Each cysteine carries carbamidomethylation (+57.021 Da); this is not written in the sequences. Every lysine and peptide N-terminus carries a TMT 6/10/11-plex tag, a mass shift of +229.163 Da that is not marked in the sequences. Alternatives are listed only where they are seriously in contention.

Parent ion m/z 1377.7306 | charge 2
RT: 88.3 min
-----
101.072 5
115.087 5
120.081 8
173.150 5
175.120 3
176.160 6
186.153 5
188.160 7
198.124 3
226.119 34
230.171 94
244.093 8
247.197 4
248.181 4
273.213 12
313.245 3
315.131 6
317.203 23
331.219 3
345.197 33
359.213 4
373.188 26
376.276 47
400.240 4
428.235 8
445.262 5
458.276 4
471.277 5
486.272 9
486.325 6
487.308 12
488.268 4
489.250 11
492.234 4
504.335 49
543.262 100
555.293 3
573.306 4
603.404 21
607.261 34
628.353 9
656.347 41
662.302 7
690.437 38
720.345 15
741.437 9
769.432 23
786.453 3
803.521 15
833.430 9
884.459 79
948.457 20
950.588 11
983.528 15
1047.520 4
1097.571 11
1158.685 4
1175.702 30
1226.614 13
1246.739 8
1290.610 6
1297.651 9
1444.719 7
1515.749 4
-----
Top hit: DM[Oxidation]DLIDVNEAFAPQFLSVQK 99%
PTMs: oxidation on M2
Chemical formula: C118[13C]8H198N26[15N]2O38S
Error: +4.2 ppm
Matched intensity: 83%
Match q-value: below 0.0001
Taxon: Mus musculus
Order taken from the database: N8-E9, A10-F11, P13-Q14
Peak assignments: 101.07 -> immonium Q; 120.08 -> immonium F; 230.17 -> whole tag; 315.13 -> internal-NEA; 317.20 -> a1; 345.20 -> b1; 373.19 -> internal-PQF; 376.28 -> y1; 428.24 -> b2-CH4SO; 486.27 -> internal-PQFL; 486.33 -> y2-H2O; 487.31 -> y2-NH3; 492.23 -> b2; 504.34 -> y2; 543.26 -> b3-CH4SO; 573.31 -> internal-PQFLS; 603.40 -> y3; 607.26 -> b3; 656.35 -> b4-CH4SO; 690.44 -> y4; 720.35 -> b4; 769.43 -> b5-CH4SO; 803.52 -> y5; 833.43 -> b5; 884.46 -> b6-CH4SO; 948.46 -> b6; 950.59 -> y6; 983.53 -> b7-CH4SO; 1047.52 -> b7; 1097.57 -> b8-CH4SO; 1158.69 -> y8-NH3; 1175.70 -> y8; 1226.61 -> b9-CH4SO; 1246.74 -> y9; 1290.61 -> b9; 1297.65 -> b10-CH4SO; 1444.72 -> b11-CH4SO; 1515.75 -> b12-CH4SO

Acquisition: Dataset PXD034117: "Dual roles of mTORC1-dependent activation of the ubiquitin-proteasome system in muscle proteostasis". The sample comes from Mus musculus. Conditions of this sample: material: skeletal muscle. Digestion enzyme: trypsin. Spectra were acquired on Q Exactive HF.